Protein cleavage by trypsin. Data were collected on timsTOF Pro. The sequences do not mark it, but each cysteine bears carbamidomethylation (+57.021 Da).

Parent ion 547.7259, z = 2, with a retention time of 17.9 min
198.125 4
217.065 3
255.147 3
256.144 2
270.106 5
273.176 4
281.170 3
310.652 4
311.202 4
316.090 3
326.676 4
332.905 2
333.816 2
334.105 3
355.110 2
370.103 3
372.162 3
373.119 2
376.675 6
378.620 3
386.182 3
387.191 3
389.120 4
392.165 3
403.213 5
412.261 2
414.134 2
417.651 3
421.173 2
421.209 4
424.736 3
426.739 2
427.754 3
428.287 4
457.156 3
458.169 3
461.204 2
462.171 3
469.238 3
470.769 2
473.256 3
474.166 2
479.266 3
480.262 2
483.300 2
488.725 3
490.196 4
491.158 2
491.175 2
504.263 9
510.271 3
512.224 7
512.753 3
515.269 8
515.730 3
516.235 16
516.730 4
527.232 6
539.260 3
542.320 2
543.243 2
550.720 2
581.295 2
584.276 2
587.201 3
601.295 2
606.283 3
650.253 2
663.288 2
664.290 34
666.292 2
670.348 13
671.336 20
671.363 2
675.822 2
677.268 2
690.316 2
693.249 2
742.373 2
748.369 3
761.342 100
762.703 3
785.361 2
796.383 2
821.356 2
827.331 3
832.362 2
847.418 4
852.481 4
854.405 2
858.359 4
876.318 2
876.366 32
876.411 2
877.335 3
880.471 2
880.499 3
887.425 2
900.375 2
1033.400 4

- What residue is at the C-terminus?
  R (arginine).

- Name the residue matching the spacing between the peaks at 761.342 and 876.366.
  The peaks are 115.024 apart, matching aspartate (D) with residue mass 115.027.

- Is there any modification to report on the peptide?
  Reportable modification: yes; oxidation on M2.

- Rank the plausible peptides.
  - AM(ox)DPCTMPR, 99%

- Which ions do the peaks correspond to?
    255.147 y2-17
  270.106 b3-64
  316.090 b3-18
  334.105 b3
  373.119 int(DPC)
  386.182 y3-17
  403.213 y3
  474.166 int(DPCT)
  504.263 y4
  664.290 y5
  761.342 y6
  858.359 y7-18
  876.366 y7

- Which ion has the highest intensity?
  m/z 761.342 represents y6, namely the last 6 residues (PCTMPR), charge 1+.

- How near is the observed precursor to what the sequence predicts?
  Expected m/z 547.7250; deviation +1.6 ppm.